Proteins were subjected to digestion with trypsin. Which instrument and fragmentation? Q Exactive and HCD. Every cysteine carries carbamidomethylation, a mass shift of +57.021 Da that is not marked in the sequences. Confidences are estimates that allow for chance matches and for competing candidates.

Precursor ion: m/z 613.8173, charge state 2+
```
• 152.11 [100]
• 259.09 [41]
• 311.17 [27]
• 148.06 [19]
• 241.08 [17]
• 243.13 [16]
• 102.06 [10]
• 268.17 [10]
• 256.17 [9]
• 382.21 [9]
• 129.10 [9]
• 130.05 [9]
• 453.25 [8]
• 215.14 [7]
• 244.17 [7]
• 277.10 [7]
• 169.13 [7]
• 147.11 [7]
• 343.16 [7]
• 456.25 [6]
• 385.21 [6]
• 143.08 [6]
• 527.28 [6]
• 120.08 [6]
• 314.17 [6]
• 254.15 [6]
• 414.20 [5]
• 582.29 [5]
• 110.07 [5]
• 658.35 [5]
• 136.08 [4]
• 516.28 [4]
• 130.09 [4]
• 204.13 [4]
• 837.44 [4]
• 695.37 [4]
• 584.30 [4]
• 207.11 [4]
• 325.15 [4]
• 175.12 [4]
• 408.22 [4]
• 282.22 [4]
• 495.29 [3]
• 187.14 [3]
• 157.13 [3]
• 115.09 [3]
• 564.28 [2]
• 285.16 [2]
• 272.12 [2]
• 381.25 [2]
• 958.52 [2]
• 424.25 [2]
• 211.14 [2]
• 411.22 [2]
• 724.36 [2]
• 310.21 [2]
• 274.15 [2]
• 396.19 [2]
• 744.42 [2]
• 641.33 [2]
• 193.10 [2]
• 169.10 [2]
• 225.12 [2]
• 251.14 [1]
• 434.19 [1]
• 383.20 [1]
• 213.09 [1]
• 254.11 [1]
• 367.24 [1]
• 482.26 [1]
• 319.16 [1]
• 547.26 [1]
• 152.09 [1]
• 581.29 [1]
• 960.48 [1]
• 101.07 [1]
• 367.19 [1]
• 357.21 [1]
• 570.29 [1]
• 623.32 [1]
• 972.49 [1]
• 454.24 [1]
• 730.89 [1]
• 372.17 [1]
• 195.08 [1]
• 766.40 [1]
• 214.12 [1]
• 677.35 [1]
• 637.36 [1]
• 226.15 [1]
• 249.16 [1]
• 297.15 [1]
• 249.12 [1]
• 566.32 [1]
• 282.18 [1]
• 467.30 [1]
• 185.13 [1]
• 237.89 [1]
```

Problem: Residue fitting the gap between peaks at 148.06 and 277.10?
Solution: Between the peaks lies a gap of 129.04, matching glutamate (E), for which the residue mass is 129.04.

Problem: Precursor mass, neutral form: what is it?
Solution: 1225.620 Da. Working: subtract the proton mass 1.00728 from the m/z, then multiply by 2.

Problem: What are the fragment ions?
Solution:
  148.06 y1
  277.10 y2
  143.08 b2
  256.17 b3
  385.21 b4
  456.25 b5
  527.28 b6
  584.30 b7
  641.33 b8
  837.44 b9
  130.05 y1-18
  259.09 y2-18
  372.17 y3-18
  367.19 b4-18
  623.32 b8-18
  115.09 a2
  357.21 a4
  254.11 int EAA-18
  272.12 int EAA
  311.17 int GGK[+68.0262]
  314.17 int AIE
  367.24 int GK[+68.0262]I
  382.21 int AGGK[+68.0262]
  424.25 int GGK[+68.0262]I
  102.06 imm. E

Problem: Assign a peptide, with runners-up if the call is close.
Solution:
#1 AAIEAAGGK[+68.0262]IEE: 0.99

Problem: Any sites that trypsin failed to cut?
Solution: Zero missed sites.